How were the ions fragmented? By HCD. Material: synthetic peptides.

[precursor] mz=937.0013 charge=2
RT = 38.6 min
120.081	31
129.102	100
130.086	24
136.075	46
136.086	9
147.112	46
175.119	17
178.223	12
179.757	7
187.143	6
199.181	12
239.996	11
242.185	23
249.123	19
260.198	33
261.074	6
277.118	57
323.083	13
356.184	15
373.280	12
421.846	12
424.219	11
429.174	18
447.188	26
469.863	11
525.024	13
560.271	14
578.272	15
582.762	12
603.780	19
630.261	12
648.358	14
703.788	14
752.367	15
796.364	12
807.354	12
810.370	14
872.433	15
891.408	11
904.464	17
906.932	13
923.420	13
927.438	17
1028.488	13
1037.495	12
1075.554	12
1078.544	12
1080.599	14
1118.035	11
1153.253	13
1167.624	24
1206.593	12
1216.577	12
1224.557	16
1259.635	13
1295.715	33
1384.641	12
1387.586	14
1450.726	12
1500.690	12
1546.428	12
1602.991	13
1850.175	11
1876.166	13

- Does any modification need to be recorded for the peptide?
  Negative.

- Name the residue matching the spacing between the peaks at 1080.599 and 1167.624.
  The peaks are 87.025 apart, matching serine (S) with residue mass 87.032.

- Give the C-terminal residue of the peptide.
  Lysine, symbol K.

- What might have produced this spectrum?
  FESTIKSETNSYLLLK, confident

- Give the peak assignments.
  immonium F = 120.08; y1-H2O = 129.10; y1-NH3 = 130.09; immonium Y = 136.08; y1 = 147.11; y2-H2O = 242.19; a2 = 249.12; y2 = 260.20; b2 = 277.12; y3 = 373.28; b4-H2O = 447.19; b5-H2O = 560.27; b5 = 578.27; b11-H2O 2+ = 603.78; y11 2+ = 648.36; y9 = 1080.60; y10 = 1167.62; b11 = 1224.56; y11 = 1295.72

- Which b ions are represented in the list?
  b2, b5 and b11.

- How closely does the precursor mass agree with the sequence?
  Computed m/z 937.0013, giving 0.0 ppm error.

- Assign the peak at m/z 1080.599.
  For m/z 1080.599, the assignment is y9: the last 9 residues (ETNSYLLLK), charge 1+.